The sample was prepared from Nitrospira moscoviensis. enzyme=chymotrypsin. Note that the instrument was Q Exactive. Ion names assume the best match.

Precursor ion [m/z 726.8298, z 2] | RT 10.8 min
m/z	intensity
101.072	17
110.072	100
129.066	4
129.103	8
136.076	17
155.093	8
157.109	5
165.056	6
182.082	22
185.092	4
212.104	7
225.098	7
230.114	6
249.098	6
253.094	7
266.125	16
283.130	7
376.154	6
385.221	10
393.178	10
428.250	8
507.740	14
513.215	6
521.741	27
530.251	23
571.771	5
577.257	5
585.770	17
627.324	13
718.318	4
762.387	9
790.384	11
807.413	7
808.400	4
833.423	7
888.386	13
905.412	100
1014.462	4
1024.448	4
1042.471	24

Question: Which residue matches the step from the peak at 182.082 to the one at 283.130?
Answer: Observed 101.048, residue mass 101.048, matched to threonine (T).

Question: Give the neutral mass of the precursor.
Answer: That works out to 1451.645 Da: (m/z − 1.00728) × 2.

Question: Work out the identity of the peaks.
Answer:
101.072  immonium Q
110.072  immonium H
136.076  immonium Y
182.082  y1
212.104  internal QT-18
225.098  internal DH-28
230.114  internal QT
253.094  internal DH
266.125  internal HQ
283.130  y2
385.221  b3
393.178  y3-18
521.741  b8^2
577.257  b9-17^2
585.770  b9^2
627.324  b5
718.318  p-17^2
762.387  a6
790.384  b6
888.386  b7-17
905.412  b7
1042.471  b8

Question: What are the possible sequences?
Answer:
  RVEQNYDHQTY	0.99

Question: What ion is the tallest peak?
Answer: m/z 110.072 represents immonium H, namely the immonium ion of histidine.

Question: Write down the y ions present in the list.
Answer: y1 and y2.

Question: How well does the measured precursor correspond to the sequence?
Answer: The mass error is +1.4 ppm, as the calculated m/z is 726.8288.